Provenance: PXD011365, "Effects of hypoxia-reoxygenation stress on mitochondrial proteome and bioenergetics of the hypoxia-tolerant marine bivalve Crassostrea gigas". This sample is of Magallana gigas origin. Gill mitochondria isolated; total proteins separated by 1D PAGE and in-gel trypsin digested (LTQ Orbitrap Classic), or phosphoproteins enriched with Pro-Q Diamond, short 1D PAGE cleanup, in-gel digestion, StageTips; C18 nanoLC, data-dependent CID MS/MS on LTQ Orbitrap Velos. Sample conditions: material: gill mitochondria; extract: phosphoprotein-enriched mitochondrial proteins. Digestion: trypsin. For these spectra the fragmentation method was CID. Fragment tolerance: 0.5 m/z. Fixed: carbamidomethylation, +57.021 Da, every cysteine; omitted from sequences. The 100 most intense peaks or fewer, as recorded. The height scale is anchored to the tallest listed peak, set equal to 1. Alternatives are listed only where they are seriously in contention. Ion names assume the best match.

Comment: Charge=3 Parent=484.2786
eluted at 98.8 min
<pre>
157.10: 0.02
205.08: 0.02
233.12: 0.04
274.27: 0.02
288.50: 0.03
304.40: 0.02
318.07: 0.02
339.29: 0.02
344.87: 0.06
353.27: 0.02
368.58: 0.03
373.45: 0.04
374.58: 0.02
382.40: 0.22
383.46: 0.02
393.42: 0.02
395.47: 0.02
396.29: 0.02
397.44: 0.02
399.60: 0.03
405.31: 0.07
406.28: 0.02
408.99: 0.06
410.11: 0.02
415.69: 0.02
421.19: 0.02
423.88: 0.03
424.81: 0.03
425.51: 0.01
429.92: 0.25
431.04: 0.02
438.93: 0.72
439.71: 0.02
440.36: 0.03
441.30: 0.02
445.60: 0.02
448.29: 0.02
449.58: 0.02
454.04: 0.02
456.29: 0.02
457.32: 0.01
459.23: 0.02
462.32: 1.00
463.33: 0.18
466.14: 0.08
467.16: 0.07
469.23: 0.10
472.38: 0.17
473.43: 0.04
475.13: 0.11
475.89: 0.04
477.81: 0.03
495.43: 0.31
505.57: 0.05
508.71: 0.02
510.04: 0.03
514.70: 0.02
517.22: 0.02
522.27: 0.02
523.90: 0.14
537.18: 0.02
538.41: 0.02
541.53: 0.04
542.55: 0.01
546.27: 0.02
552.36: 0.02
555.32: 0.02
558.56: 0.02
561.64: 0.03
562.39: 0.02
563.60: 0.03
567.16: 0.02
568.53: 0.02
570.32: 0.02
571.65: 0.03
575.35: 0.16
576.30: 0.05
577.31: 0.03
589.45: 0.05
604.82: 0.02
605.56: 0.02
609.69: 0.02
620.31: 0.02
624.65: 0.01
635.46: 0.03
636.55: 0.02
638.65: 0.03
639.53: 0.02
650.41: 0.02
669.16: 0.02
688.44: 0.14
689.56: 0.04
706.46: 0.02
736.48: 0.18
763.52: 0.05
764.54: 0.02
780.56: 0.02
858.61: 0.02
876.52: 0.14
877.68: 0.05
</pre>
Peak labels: y(2) +VR (274.27), y(3) +M (405.31), y(4) +G (462.32), y(5) +L (575.35), y(6) +L (688.44), y(6)++ (344.87), b(6) (635.46), b(7) +Q (763.52), b(7)++ (382.40), b(8) +L (876.52), b(8)++ (438.93), b(9)++ +L (495.43), b(10)++ +G (523.90), b(11)++ +M (589.45), b(8)-H2O++ (429.92), y(3) M+1 (406.28), y(4) M+1 (463.33), y(5) M+1 (576.30), y(6) M+1 (689.56), b(7) M+1 (764.54), b(8) M+1 (877.68)
Rank 1: SHSIPIQLLGMVR, probability 0.99
Mods: none; Molecular formula: C64H111N19O17S; Backbone bonds with an ion: 6 of 12; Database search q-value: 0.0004; Protein match: ATP-dependent (S)-NAD(P)H-hydrate dehydratase (A0A8W8LG65); Measured neutral mass: 1449.814 Da; Order not fixed by the main ion series: S1-I6, V12-R13